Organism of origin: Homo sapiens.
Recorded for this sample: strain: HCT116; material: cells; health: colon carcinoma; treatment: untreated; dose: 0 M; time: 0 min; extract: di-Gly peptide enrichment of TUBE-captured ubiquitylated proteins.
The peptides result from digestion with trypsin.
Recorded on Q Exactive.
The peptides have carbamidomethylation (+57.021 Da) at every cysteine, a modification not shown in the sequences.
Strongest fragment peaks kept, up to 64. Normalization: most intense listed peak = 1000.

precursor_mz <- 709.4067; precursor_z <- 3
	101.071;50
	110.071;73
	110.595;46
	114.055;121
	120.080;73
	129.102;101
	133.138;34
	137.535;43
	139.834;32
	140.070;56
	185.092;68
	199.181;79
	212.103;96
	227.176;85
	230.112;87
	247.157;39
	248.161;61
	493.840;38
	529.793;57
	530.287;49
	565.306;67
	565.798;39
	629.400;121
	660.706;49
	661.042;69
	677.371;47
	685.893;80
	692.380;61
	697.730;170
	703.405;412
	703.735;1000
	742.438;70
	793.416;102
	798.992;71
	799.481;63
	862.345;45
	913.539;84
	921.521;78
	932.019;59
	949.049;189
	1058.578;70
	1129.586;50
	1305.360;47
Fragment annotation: 101.071 -> a1, 110.071 -> immonium H, 129.102 -> y1-H2O, 199.181 -> internal LL-CO, 212.103 -> b2-H2O, 227.176 -> internal LL, 230.112 -> b2, 248.161 -> y2, 529.793 -> y8++, 565.306 -> y9++, 685.893 -> y11++, 703.405 -> precursor-H2O+++, 703.735 -> precursor-NH3+++, 742.438 -> y12++, 793.416 -> y6, 798.992 -> y13++, 913.539 -> y15++, 921.521 -> y7, 949.049 -> y16++, 1058.578 -> y8
Candidate: QTATQLLKLAHKYRPETK, 99%
Calculated monoisotopic mass: 2125.2008 Da; Mass error: -1.2 ppm; Share of listed intensity explained: 67%; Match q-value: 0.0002; Protein match: Large ribosomal subunit protein eL8 (RPL7A, P62424); Neutral mass: 2125.198 Da; Order taken from the database: Q1-T2, T4-Q5, K8-L9, Y13-E16, T17-K18